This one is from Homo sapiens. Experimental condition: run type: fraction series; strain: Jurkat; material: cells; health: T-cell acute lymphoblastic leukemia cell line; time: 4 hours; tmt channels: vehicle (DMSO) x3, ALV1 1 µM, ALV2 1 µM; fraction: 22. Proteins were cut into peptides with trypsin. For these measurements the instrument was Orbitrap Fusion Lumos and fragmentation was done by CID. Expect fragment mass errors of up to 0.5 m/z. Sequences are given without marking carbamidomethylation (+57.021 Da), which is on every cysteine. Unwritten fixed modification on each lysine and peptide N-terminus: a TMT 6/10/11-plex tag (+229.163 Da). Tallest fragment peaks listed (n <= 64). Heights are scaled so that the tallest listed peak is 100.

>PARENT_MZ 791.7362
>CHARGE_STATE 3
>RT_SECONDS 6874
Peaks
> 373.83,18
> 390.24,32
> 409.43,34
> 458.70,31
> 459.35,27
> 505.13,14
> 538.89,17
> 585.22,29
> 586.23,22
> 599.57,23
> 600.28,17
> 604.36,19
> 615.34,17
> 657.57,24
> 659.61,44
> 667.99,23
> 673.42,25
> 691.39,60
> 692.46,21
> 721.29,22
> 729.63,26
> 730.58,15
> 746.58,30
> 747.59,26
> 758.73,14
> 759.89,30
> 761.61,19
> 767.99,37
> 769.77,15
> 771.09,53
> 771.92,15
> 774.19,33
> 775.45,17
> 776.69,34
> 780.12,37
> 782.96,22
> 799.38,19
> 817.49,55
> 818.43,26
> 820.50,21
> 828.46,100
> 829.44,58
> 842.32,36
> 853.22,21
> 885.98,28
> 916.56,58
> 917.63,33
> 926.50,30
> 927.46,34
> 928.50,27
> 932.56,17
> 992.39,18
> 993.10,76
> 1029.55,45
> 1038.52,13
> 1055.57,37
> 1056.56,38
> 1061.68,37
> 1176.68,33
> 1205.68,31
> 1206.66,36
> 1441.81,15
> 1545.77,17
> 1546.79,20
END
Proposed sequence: GSIQMAVCEIQVHSVDNTR (very high)
Modifications: only the fixed ones
Calculated mass: 2372.1780 Da
Mass error: +3.7 ppm
Share of listed intensity explained: 45%
Backbone bonds with an ion: 12 of 18
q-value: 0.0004
Observed mass: 2372.187 Da
Fragment assignments:
  390.24 y3+
  604.36 y5+
  691.39 y6+
  828.46 y7+
  927.46 y8+
  1055.57 y9+
  585.22 y10++
  729.63 y12++
  615.34 b4+
  746.58 b5+
  373.83 b5++
  817.49 b6+
  916.56 b7+
  538.89 b8++
  1205.68 b9+
  1545.77 b12+
  842.32 b13++
  673.42 y6-H2O+
  1038.52 y9-NH3+
  799.38 b6-H2O+
  459.35 a3+
  692.46 y6+ isotope
  818.43 b6+ isotope
  829.44 y7+ isotope
  917.63 b7+ isotope
  1546.79 b12+ isotope